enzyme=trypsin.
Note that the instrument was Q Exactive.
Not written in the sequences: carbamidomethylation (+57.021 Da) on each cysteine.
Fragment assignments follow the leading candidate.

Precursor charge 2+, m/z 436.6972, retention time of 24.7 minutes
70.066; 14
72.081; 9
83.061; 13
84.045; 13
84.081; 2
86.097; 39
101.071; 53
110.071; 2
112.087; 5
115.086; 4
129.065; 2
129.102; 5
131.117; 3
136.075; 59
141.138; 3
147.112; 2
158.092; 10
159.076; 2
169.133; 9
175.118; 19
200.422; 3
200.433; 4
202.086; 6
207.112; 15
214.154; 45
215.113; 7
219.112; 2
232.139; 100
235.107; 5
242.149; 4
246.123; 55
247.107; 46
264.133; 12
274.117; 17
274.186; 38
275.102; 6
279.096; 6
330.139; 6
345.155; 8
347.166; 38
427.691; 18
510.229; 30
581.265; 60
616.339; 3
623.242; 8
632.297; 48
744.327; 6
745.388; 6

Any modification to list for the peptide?
No, nothing to report.

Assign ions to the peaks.
232.139 y2+, 581.265 y5+, 136.075 immonium Y, 101.071 a1+, 247.107 y4-NH3++, 347.166 y3+, 510.229 y4+, 175.118 y1+, 427.691 precursor-H2O++, 274.117 b2-H2O+, 207.112 int. YA-CO, 84.045 immonium Q-NH3, 264.133 a2+, 158.092 y1-NH3+, 345.155 b3-H2O+, 623.242 b5-H2O+, 215.113 y2-NH3+, 330.139 y3-NH3+, 275.102 b2-NH3+, 279.096 int. YD, 744.327 y6+, 235.107 int. YA, 112.087 immonium R-NH3

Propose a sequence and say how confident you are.
QYAYDGR, probability 99%